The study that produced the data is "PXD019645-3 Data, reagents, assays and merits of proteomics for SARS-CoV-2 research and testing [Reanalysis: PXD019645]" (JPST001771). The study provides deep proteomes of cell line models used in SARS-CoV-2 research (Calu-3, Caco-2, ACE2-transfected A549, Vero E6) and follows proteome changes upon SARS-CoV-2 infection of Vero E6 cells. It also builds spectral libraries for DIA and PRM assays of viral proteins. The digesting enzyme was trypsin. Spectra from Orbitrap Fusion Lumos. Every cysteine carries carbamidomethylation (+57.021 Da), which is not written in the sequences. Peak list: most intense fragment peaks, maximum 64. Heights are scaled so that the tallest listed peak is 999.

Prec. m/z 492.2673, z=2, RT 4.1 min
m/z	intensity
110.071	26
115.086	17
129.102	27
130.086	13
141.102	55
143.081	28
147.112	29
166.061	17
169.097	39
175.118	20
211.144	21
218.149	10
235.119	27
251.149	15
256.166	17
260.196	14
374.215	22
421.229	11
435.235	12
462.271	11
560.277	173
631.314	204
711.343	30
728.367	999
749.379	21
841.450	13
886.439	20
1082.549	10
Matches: {"AAIPAGEQAR": 0.99}
Mods: none; Elemental formula: C41H70N14O14; Theoretical neutral mass: 982.5196 Da; Mass error: +0.5 ppm; Intensity explained: 87%; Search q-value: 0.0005; Neutral mass: 982.520 Da; Order taken from the database: G6-E7, Q8-A9
Annotated peaks: 728.367 -> y7, 631.314 -> y6, 560.277 -> y5, 141.102 -> int PA-CO, 169.097 -> int PA, 711.343 -> y7-NH3, 143.081 -> b2, 374.215 -> y3, 211.144 -> int IP, 175.118 -> y1, 115.086 -> a2, 256.166 -> b3, 841.450 -> y8, 421.229 -> y8(2+)